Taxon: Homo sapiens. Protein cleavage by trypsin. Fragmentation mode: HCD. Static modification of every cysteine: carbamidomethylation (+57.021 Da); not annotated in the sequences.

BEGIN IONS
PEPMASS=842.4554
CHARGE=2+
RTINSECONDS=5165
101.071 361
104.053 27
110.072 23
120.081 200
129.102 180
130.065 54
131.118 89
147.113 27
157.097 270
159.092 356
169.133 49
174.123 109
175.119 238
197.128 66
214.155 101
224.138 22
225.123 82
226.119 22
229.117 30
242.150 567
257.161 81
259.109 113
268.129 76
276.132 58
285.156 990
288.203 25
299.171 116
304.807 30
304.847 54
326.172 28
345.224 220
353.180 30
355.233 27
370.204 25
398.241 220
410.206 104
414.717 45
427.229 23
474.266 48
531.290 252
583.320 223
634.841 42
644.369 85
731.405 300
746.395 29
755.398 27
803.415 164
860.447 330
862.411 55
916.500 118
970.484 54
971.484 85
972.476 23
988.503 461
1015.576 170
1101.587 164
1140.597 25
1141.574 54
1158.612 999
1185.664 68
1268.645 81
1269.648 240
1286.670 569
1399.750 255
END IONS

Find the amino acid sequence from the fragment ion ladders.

The precursor at m/z 842.4554, charge 2+, has a neutral mass of 1682.896 Da.

y ladder, read from the C-terminal end, beginning with water plus a proton (19.018):
y1 175.119: +156.101 = R
y2 288.203: +113.084 = L/I
y3 345.224: +57.021 = G
y4 474.266: +129.042 = E
y5 531.290: +57.024 = G
y6 644.369: +113.079 = L/I
y7 731.405: +87.036 = S
y8 860.447: +129.042 = E
y9 988.503: +128.056 = Q
y10 1101.587: +113.084 = L/I
y11 1158.612: +57.025 = G
y12 1286.670: +128.058 = Q
y13 1399.750: +113.080 = L/I
From the last y ion up to MH+: 284.15 = a mass that would fit Q + R

b ions read from the N-terminal end; the starting point is a proton (1.007):
b ion 157.097: +156.090 = a mass that would fit R, or G + V
b ion 285.156: +128.059 = Q
b ion 398.241: +113.085 = L/I
b ion 583.320: +185.079 = a mass that would fit A + N, or G + Q

From these steps alone: {156.090}QLQGLQESLGEGLR. L = Leu or Ile.

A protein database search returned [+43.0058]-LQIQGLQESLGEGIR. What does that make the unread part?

[+43.0058]-L accounts for the 156.090 gap (calc. 156.090).
Total: 1682.895 Da calculated, 1682.896 Da from the precursor.

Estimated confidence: very high, 99%
Explained peaks:
* 101.071 = imm(Q)
* 129.102 = a1
* 157.097 = b1
* 175.119 = y1
* 214.155 = QI-CO internal
* 242.150 = QI internal
* 257.161 = a2
* 268.129 = b2-NH3
* 285.156 = b2
* 288.203 = y2
* 299.171 = IQG internal
* 345.224 = y3
* 398.241 = b3
* 427.229 = QIQG internal
* 474.266 = y4
* 531.290 = y5
* 583.320 = b5
* 644.369 = y6
* 731.405 = y7
* 755.398 = y14-H2O 2+
* 860.447 = y8
* 971.484 = y9-NH3
* 988.503 = y9
* 1101.587 = y10
* 1140.597 = y11-H2O
* 1141.574 = y11-NH3
* 1158.612 = y11
* 1269.648 = y12-NH3
* 1286.670 = y12
* 1399.750 = y13